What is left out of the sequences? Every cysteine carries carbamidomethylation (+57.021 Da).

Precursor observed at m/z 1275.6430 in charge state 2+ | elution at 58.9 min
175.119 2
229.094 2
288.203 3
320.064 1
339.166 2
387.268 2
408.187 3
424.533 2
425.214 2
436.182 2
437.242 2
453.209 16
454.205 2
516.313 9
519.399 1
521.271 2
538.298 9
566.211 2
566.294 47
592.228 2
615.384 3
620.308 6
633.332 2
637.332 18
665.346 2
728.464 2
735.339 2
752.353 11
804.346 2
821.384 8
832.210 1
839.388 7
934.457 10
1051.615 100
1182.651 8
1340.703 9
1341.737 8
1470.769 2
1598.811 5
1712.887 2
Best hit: (-17.03)-QLNNLADSIEEGTMPPELVEVIR (prob. 99%)
Modifications: cyclisation to pyroglutamate on the N-terminus | Molecular formula: C110H180N28O39S | Precursor error: +1.2 ppm | Intensity explained: 87% | Cleavages seen: 15 of 22 | Taxon: Homo sapiens | Measured neutral mass: 2549.271 Da
Peak identities:
- 1051.615: y9
- 566.294: b5
- 637.332: b6
- 453.209: b4
- 752.353: b7
- 934.457: b9-H2O
- 516.313: y4
- 538.298: a5
- 821.384: b8-H2O
- 1182.651: y10
- 839.388: b8
- 620.308: b6-NH3
- 1598.811: y14
- 288.203: y2
- 615.384: y5
- 735.339: b7-NH3
- 175.119: y1
- 436.182: b4-NH3
- 437.242: PPEL internal
- 229.094: NN internal
- 339.166: b3
- 728.464: y6
- 425.214: a4
- 387.268: y3
- 665.346: PPELVE internal

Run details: The sample was taken from Homo sapiens. Protein cleavage by trypsin. Fragmented by HCD.